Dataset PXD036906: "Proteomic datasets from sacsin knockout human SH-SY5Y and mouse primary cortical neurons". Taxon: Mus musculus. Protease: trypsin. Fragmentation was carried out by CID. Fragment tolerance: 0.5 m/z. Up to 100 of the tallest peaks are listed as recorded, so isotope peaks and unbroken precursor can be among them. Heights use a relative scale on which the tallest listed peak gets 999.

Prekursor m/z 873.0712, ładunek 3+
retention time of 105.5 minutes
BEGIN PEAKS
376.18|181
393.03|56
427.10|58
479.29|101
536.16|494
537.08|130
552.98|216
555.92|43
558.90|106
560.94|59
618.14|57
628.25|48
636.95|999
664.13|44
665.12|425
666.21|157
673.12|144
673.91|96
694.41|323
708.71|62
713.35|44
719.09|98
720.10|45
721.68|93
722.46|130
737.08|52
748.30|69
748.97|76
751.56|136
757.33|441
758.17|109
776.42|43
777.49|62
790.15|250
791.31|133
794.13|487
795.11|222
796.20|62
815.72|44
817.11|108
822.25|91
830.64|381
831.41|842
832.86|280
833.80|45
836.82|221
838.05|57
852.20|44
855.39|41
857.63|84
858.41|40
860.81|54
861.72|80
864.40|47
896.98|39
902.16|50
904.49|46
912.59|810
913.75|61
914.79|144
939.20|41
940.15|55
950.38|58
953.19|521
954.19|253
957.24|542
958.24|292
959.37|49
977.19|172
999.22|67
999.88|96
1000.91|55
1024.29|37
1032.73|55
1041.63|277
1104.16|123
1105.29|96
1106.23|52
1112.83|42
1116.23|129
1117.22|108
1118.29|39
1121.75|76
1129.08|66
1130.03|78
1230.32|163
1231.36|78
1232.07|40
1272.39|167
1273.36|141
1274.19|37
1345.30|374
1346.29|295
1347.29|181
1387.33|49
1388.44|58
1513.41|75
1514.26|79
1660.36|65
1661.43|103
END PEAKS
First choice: (+229.16)-DC(+57.02)LTAYYNDPAFYEEC(+57.02)K(+229.16)
P(correct): 0.99
Modified residues: a TMT 6/10/11-plex tag on the N-terminus, carbamidomethylation on C2, carbamidomethylation on C16 and a TMT 6/10/11-plex tag on K17
Elemental formula: C111[13C]8H171N23[15N]2O37S2
Matched intensity: 69%
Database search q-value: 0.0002
Protein: COX assembly mitochondrial protein homolog (Cmc1, Q9CPZ8)
Residues: 62-78
Protein's organism: Mus musculus
Annotation:
376.18  y1
479.29  y5^2+
536.16  y2
537.08  y2 M+1
618.14  b3
636.95  y8^2+
665.12  y3
666.21  y3 M+1
673.12  b9^2+
694.41  y9^2+
719.09  b4
720.10  b4 M+1
721.68  b10^2+
751.56  y10^2+
757.33  b11^2+
790.15  b5
791.31  b5 M+1
794.13  y4
795.11  y4 M+1
830.64  b12^2+
832.86  y11^2+
912.59  b13^2+
914.79  y12^2+
939.20  y5-H2O
953.19  b6
954.19  b6 M+1
957.24  y5
958.24  y5 M+1
977.19  b14^2+
1041.63  b15^2+
1104.16  y6
1105.29  y6 M+1
1116.23  b7
1117.22  b7 M+1
1230.32  b8
1231.36  b8 M+1
1272.39  y8
1273.36  y8 M+1
1345.30  b9
1346.29  b9 M+1
1387.33  y9
1513.41  b11
1514.26  b11 M+1